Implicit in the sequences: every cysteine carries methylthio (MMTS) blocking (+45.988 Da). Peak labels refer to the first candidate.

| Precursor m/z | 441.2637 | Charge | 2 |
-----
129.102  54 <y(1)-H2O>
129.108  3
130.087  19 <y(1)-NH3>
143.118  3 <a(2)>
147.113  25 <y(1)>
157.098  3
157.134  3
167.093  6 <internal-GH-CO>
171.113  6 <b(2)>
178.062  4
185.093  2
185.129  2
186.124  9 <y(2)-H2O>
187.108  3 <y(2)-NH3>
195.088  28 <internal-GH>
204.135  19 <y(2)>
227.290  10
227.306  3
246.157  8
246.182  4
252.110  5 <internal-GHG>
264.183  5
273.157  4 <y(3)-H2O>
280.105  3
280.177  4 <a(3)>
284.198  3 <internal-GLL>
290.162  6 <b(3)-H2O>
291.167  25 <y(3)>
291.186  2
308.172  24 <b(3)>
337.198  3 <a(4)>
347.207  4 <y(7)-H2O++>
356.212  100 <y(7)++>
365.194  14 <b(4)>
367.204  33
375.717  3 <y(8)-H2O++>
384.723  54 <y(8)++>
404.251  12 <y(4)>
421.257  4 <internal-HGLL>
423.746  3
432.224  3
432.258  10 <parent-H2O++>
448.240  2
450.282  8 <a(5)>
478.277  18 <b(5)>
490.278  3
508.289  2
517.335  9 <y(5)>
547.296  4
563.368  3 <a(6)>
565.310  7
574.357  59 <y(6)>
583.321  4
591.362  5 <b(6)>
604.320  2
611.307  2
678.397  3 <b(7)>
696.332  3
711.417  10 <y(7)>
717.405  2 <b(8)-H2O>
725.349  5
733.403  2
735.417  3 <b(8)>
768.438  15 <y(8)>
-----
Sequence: LGHGLLSGK
Certainty: very high
Formula: C39H68N12O11
Calculated mass: 880.5131 Da
Precursor mass error: -0.2 ppm
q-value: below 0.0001
Measured neutral mass: 880.513 Da
Residues whose order the peaks leave open: none

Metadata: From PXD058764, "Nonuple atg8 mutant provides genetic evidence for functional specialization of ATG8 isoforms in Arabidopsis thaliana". The specimen is from Arabidopsis thaliana. Conditions of this sample: strain: Col-0; material: seedlings, 7-day-old; extract: streptavidin pull-down of biotinylated proteins, on-bead trypsin digest. The proteins were cleaved with trypsin. Instrument = Orbitrap Exploris 480; fragmentation = HCD.